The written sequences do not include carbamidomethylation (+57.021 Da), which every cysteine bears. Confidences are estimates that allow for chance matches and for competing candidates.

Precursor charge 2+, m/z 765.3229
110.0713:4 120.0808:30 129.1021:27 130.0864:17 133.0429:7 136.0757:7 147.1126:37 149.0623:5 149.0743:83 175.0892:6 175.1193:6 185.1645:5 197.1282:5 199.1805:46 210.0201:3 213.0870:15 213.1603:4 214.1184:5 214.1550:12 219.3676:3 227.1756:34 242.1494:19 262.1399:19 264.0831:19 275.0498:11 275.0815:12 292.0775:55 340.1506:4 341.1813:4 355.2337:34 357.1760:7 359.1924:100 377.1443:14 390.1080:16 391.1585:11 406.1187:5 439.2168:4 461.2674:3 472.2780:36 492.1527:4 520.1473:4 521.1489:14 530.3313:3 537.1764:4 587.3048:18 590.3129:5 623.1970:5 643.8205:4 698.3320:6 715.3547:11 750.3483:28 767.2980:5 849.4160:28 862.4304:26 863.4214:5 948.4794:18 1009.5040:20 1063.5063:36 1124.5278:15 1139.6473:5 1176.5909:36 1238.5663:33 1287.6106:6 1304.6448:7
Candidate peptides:
  MCNDFFQDLPDK (secure, 99%)
Chemical formula: C66H96N16O22S2 | Monoisotopic mass: 1528.6327 Da | Intensity explained: 54% | Protein: Protein S100-A4 (LOC115498500, H0Z1G5) | Measured neutral mass: 1528.631 Da | Specificity: one end was not made by the enzyme
Peak annotations: 120.0808 -> immonium F | 129.1021 -> y1-H2O+ | 130.0864 -> y1-NH3+ | 133.0429 -> immonium C(cam) | 147.1126 -> y1+ | 213.0870 -> int(PD) | 262.1399 -> y2+ | 264.0831 -> a2+ | 275.0815 -> int(CN) | 292.0775 -> b2+ | 341.1813 -> y3-H2O+ | 357.1760 -> int(QDL) | 359.1924 -> y3+ | 377.1443 -> int(NDF) | 390.1080 -> int(CND) | 391.1585 -> int(FQD) | 406.1187 -> b3+ | 472.2780 -> y4+ | 521.1489 -> b4+ | 537.1764 -> int(CNDF) | 587.3048 -> y5+ | 698.3320 -> y6-NH3+ | 715.3547 -> y6+ | 862.4304 -> y7+ | 1009.5040 -> y8+ | 1124.5278 -> y9+ | 1238.5663 -> y10+

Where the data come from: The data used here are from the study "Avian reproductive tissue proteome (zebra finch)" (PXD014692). Sample origin: Taeniopygia guttata. Sample conditions: run type: fraction series; extract: RIPA buffer protein extract, SDS-PAGE in-gel tryptic digest. Proteolysis: trypsin. Instrument and fragmentation method: Q Exactive, HCD.